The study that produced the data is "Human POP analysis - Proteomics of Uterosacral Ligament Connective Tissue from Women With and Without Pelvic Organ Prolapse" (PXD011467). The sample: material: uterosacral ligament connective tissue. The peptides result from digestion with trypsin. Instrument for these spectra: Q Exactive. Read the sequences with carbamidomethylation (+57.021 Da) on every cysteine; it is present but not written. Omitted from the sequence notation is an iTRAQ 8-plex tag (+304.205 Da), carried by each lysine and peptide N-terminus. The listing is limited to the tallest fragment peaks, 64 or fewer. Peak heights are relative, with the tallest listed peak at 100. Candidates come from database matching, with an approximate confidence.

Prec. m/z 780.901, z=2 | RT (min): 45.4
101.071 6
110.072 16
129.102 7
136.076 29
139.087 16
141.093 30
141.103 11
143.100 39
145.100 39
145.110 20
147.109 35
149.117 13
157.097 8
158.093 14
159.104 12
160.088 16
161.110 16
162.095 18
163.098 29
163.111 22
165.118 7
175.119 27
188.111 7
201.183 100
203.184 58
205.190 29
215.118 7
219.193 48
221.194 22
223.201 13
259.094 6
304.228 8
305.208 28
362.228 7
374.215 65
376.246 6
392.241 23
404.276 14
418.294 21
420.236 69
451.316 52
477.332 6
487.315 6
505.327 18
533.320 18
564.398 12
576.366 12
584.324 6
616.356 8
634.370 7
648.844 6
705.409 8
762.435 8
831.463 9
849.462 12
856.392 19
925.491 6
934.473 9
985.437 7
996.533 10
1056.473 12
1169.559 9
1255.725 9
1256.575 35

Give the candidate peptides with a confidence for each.
SLAEGYFDAAGR - 0.99

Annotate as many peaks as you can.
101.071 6 unassigned
110.072 16 unassigned
129.102 7 unassigned
136.076 29 imm Y
139.087 16 unassigned
141.093 30 unassigned
141.103 11 unassigned
143.100 39 unassigned
145.100 39 unassigned
145.110 20 unassigned
147.109 35 unassigned
149.117 13 unassigned
157.097 8 unassigned
158.093 14 y1-NH3
159.104 12 unassigned
160.088 16 unassigned
161.110 16 unassigned
162.095 18 unassigned
163.098 29 unassigned
163.111 22 unassigned
165.118 7 unassigned
175.119 27 y1
188.111 7 unassigned
201.183 100 unassigned
203.184 58 unassigned
205.190 29 unassigned
215.118 7 y2-NH3
219.193 48 unassigned
221.194 22 unassigned
223.201 13 unassigned
259.094 6 unassigned
304.228 8 unassigned
305.208 28 unassigned
362.228 7 unassigned
374.215 65 y4
376.246 6 unassigned
392.241 23 b1
404.276 14 unassigned
418.294 21 unassigned
420.236 69 unassigned
451.316 52 unassigned
477.332 6 a2
487.315 6 b2-H2O
505.327 18 b2
533.320 18 unassigned
564.398 12 unassigned
576.366 12 b3
584.324 6 unassigned
616.356 8 unassigned
634.370 7 unassigned
648.844 6 unassigned
705.409 8 b4
762.435 8 b5
831.463 9 unassigned
849.462 12 unassigned
856.392 19 y8
925.491 6 b6
934.473 9 unassigned
985.437 7 y9
996.533 10 unassigned
1056.473 12 y10
1169.559 9 y11
1255.725 9 unassigned
1256.575 35 unassigned

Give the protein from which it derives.
Glutathione S-transferase LANCL1 (LANCL1, O43813), residues 16 to 27.

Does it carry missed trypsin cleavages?
There are none.